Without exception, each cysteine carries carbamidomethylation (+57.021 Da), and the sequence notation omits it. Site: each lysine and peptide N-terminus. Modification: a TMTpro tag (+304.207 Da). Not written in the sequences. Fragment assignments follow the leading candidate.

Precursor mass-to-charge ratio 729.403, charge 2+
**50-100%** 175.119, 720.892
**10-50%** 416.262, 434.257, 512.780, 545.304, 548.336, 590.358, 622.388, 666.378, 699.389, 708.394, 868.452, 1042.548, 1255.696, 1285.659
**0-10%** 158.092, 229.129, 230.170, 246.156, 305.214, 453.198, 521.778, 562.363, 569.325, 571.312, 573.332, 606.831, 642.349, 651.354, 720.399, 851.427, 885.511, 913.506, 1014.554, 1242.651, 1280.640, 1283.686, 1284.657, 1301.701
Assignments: [(175.119, "y1 +R"), (246.156, "y2 +A"), (416.262, "y4 +VA"), (545.304, "y5 +E"), (868.452, "y8 +PPE"), (512.780, "y9++ +R"), (434.257, "b1 +E"), (590.358, "b2 +R"), (913.506, "b5 +PPE"), (1042.548, "b6 +E"), (521.778, "b6++"), (571.312, "b7++ +V"), (606.831, "b8++ +A"), (1283.686, "b9 +A"), (642.349, "b9++"), (158.092, "y1-NH3"), (229.129, "y2-NH3"), (851.427, "y8-NH3"), (573.332, "b2-NH3"), (562.363, "a2"), (885.511, "a5"), (1014.554, "a6"), (1255.696, "a9"), (720.399, "precursor-H2O++"), (720.892, "precursor-NH3++"), (453.198, "internal PPEE"), (305.214, "intact tag")]
Best candidate: ERPPEEVAAR
Reliability: very strong, 99%
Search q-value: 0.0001
Source protein: MICOS complex subunit MIC60 (Immt, A0A8I6A9C1)
Residues: 180-189
Neutral mass: 1456.791 Da

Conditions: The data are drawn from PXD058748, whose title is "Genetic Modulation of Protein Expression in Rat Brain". Species: Rattus norvegicus. Sample conditions: material: whole brain. Digest: trypsin. Note that the data were acquired on Orbitrap Fusion with HCD fragmentation.